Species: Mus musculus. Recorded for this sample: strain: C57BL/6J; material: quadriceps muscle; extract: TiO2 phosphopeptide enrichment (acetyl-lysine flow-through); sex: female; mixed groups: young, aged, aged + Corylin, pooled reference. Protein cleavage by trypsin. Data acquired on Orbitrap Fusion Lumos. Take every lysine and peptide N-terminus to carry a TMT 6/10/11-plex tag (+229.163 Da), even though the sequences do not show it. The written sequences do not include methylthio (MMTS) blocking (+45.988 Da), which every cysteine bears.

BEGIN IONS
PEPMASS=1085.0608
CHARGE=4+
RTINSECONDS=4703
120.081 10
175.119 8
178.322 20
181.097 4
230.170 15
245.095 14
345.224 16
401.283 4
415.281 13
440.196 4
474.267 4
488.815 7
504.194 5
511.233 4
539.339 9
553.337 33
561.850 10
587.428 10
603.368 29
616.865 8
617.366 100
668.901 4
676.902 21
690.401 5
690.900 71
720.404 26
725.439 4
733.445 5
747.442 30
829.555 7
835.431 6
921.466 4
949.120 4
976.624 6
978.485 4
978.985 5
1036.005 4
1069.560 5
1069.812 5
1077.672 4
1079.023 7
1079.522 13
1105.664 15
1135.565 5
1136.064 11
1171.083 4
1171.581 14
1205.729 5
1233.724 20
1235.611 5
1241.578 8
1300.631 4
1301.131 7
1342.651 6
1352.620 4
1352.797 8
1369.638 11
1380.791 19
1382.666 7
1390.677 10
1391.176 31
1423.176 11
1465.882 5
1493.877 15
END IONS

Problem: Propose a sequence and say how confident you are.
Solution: KIEFEQFLPM[Oxidation]MQAISNNKDQGGYEDFVEGLR
Reliability: 85%
Other contenders: KIEFEQFLPMM[Oxidation]QAISNNKDQGGYEDFVEGLR, probability 15%
The site of the modification is ambiguous.

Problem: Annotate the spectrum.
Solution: 617.366 b6++; 690.900 b7++; 553.337 b5++; 747.442 b8++; 720.404 y6; 1233.724 b6; 1380.791 b7; 345.224 y3; 1493.877 b8; 230.170 intact tag; 1105.664 b5; 245.095 int PM[Oxidation]; 415.281 b3++; 1079.522 y17++ isotope; 1136.064 y18++ isotope; 1369.638 y12; 587.428 b1; 120.081 immonium F; 175.119 y1; 1241.578 y11; 1352.797 a7; 1079.023 y17++; 488.815 b4++; 829.555 b3; 1301.131 y21++ isotope; 835.431 y7; 976.624 b4; 978.985 y15++ isotope; 1205.729 a6; 1465.882 a8; 1135.565 y18++; 504.194 int PM[Oxidation]MQ; 474.267 y4; 1171.083 y19++; 921.466 y14++; 1352.620 y12-NH3; 1300.631 y21++; 1077.672 a5; 978.485 y15++